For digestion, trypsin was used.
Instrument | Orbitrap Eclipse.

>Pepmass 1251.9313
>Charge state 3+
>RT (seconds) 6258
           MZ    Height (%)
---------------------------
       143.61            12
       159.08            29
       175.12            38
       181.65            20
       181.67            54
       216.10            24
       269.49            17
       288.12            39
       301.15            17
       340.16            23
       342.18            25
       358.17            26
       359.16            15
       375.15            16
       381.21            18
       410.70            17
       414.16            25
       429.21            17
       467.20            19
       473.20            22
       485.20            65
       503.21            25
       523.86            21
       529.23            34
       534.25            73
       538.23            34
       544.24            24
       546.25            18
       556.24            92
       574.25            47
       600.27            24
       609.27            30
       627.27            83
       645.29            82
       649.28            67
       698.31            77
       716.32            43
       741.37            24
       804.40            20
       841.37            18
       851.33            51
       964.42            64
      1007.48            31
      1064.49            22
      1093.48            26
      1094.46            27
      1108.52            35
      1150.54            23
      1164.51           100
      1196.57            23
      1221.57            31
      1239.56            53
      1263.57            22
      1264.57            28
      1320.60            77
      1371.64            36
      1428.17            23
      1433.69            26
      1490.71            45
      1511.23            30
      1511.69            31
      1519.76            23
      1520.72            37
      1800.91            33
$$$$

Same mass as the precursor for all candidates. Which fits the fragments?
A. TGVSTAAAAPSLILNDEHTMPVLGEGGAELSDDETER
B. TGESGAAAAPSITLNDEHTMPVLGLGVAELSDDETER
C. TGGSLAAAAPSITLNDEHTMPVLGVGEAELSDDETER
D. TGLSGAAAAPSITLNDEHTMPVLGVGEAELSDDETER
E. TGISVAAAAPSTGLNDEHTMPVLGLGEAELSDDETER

Option B: TGESGAAAAPSITLNDEHTMPVLGLGVAELSDDETER. Looking at matched b and y ions, we get 8 for A, 19 for B, 9 for C, 8 for D and 8 for E.

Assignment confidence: confident, 99%
Interpreted peaks: 159.08: b2+, 175.12: y1+, 216.10: internal SGA, 288.12: b3+, 375.15: b4+, 414.16: b5-H2O+, 485.20: b6-H2O+, 503.21: b6+, 534.25: y4+, 538.23: y9-H2O++, 546.25: a7+, 556.24: b7-H2O+, 574.25: b7+, 627.27: b8-H2O+, 645.29: b8+, 649.28: y5+, 698.31: b9-H2O+, 716.32: b9+, 851.33: y7+, 964.42: y8+, 1007.48: y19-H2O++, 1093.48: y9+, 1164.51: y10+, 1263.57: y11+, 1264.57: y11+ M+1, 1320.60: y12+, 1433.69: y13+, 1490.71: y14+, 1511.23: y28-NH3++, 1519.76: y28++